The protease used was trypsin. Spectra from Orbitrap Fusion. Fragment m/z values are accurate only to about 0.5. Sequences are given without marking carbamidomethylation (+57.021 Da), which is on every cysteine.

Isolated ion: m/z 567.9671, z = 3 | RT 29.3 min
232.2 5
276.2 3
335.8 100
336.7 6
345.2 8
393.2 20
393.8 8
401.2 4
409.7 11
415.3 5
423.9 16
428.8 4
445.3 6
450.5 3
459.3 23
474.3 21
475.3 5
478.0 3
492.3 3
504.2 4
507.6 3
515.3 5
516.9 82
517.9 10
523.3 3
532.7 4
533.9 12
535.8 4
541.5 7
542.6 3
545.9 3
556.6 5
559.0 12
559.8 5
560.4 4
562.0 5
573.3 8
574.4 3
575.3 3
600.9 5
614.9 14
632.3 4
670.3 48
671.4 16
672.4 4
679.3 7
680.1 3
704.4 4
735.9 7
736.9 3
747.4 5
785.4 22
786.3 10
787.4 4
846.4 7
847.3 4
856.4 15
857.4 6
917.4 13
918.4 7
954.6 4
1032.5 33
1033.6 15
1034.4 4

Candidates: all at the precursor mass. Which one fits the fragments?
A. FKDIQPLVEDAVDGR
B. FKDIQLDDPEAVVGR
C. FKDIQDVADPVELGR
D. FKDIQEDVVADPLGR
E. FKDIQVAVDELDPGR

It is C, FKDIQDVADPVELGR.

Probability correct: 0.99
Peak annotations: 232.2 y2, 276.2 b2, 335.8 y6^2, 345.2 y3, 393.2 y7^2, 423.9 b7^2, 428.8 y8^2, 459.3 b8^2, 474.3 y4, 475.3 y4+i, 504.2 b4, 516.9 b9^2, 535.8 y10^2, 573.3 y5, 574.4 y5+i, 614.9 b11^2, 632.3 b5, 670.3 y6, 671.4 y6+i, 679.3 b12^2, 735.9 b13^2, 747.4 b6, 785.4 y7, 786.3 y7+i, 846.4 b7, 847.3 b7+i, 856.4 y8, 857.4 y8+i, 917.4 b8, 918.4 b8+i, 1032.5 b9, 1033.6 b9+i